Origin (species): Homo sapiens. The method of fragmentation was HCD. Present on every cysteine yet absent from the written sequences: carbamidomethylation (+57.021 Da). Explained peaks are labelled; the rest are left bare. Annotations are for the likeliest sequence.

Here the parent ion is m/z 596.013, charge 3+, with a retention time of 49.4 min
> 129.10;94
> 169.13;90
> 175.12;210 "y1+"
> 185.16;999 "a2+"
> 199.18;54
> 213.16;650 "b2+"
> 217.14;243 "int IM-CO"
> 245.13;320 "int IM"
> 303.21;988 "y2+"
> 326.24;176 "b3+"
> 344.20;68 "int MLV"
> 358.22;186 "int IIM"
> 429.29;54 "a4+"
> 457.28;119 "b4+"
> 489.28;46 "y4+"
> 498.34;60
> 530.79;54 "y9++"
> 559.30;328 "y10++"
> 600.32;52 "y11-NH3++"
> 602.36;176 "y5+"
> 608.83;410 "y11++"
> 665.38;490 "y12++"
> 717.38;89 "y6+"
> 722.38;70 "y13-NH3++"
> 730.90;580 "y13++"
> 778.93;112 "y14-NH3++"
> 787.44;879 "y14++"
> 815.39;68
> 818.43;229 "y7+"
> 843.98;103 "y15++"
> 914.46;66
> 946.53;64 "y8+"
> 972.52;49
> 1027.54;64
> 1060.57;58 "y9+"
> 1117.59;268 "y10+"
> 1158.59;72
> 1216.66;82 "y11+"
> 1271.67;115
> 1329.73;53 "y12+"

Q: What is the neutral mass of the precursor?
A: 1785.017 Da, i.e. (m/z − 1.00728) × 3.

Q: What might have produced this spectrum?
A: VIIMLVGNKTDLADKR (prob. 99%)